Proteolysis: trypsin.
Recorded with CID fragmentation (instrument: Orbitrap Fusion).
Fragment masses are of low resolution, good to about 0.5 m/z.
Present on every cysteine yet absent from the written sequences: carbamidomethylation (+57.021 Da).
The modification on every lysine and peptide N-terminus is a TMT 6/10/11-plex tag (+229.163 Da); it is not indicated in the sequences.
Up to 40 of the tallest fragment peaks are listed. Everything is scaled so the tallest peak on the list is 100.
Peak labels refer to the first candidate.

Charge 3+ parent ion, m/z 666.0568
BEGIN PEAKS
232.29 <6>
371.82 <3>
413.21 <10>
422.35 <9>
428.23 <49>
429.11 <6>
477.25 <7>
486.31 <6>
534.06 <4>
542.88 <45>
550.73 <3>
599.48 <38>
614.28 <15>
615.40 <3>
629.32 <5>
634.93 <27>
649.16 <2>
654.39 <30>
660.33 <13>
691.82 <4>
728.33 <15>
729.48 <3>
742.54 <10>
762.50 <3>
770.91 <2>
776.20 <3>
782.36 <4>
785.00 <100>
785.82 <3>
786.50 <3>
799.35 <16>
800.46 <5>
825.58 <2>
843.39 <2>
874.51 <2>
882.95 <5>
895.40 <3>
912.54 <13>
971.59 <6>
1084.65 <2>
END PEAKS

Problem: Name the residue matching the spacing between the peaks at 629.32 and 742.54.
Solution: The step is 113.22; leucine or isoleucine (L/I) has residue mass 113.08 and matches it.

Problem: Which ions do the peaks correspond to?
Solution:
422.35  b7^2
428.23  y4
429.11  y4 iso1
477.25  b8-18^2
486.31  b8^2
542.88  b9^2
599.48  b10^2
614.28  y5
615.40  y5 iso1
629.32  b5
634.93  b11^2
660.33  precursor-18^3
691.82  b12^2
728.33  y6
729.48  y6 iso1
742.54  b6
782.36  y7-17
785.00  b13^2
799.35  y7
800.46  y7 iso1
843.39  b7
882.95  b15^2
895.40  y8-17
912.54  y8
971.59  b8
1084.65  b9

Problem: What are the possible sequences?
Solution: LAGSALTQLLANWPVGR
Posterior probability: 99%

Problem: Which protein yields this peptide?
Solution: E3 ubiquitin-protein ligase HERC2 (PAPYR_6903, A0ABQ8UH86), residues 2818 to 2834.